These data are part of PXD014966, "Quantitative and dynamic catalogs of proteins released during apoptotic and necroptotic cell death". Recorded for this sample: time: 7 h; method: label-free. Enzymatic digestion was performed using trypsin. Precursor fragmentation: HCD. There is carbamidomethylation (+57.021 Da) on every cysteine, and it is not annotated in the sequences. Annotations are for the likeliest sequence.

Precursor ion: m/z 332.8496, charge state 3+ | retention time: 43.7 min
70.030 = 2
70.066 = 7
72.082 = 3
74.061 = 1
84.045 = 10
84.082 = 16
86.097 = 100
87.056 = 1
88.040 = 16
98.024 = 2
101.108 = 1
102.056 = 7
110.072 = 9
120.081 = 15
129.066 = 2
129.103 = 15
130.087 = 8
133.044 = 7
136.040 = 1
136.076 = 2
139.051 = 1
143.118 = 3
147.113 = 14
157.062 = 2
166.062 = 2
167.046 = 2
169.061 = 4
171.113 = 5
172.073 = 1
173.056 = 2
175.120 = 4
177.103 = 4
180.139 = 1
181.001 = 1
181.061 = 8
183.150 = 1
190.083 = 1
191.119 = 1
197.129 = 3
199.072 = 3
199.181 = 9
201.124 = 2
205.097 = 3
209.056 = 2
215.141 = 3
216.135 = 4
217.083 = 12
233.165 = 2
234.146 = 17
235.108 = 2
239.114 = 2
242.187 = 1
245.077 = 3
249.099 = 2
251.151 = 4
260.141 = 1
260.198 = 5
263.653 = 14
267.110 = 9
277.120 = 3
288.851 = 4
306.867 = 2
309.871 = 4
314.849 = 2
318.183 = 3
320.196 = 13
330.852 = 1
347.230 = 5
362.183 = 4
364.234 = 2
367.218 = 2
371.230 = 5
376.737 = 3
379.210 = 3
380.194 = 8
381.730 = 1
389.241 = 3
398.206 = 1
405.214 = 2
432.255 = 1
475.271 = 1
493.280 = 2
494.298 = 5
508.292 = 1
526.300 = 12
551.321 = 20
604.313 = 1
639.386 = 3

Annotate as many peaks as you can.
y1 147.113, y1 2+ 74.061, y2 260.198, y3 389.241, y4 526.300, y4 2+ 263.653, y5 639.386, y5 2+ 320.196, y6 2+ 376.737, b2 245.077, y1-H2O 129.103, y1-NH3 130.087, y2-H2O 242.187, y3-H2O 371.230, y4-H2O 508.292, y7-H2O 2+ 432.255, a1 88.040, a2 217.083, internal HE-CO 239.114, internal HE-H2O 249.099, internal IH 251.151, internal HE 267.110, internal IHE-H2O 362.183, internal LIH 364.234, internal IHE 380.194, internal ELIH 493.280, immonium E-H2O 84.045, immonium K-NH3 84.082, immonium L/I 86.097, immonium K 101.108, immonium E 102.056, immonium H 110.072

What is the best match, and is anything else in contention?
DELIHELK (0.99)

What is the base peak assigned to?
At m/z 86.097 the ion is immonium L/I, which denotes the immonium ion of leucine or isoleucine.

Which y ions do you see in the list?
y1, y2, y3, y4, y5 and y6.